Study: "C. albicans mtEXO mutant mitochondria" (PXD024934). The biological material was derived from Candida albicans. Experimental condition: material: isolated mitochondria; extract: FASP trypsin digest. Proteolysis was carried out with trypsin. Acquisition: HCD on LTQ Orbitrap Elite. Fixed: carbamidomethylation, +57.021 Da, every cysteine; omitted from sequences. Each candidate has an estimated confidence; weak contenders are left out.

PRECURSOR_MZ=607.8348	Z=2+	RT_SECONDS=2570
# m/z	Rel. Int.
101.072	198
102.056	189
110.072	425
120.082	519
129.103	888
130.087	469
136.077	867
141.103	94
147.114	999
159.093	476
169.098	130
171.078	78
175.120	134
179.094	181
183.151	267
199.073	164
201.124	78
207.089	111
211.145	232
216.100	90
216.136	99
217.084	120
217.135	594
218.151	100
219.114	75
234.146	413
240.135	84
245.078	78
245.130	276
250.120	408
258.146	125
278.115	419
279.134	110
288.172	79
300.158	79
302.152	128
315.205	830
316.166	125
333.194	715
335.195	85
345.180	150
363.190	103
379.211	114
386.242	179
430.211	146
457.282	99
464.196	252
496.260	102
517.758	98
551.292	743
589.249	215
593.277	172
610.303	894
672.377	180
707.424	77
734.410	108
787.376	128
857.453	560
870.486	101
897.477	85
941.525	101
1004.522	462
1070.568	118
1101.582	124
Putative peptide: IPFGQSQAAPAK
Confidence: 99%
Modifications: none | Elemental formula: C55H87N15O16 | Mass error: +7.8 ppm | Share of listed intensity explained: 43% | Bond coverage: 9 of 11 | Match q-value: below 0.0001 | Organism: Candida albicans | Precursor neutral mass: 1213.655 Da | Order not shown by the fragments: G4-Q5, S6-Q7
Ion assignments: 101.07 is immonium Q | 120.08 is immonium F | 129.10 is y1-H2O+ | 130.09 is y1-NH3+ | 147.11 is y1+ | 183.15 is a2+ | 201.12 is y2-NH3+ | 211.15 is b2+ | 218.15 is y2+ | 240.14 is int AAP | 302.15 is int PFG | 315.21 is y3+ | 386.24 is y4+ | 430.21 is int PFGQ | 457.28 is y5+ | 551.29 is y11++ | 672.38 is y7+ | 857.45 is y9+ | 1004.52 is y10+ | 1101.58 is y11+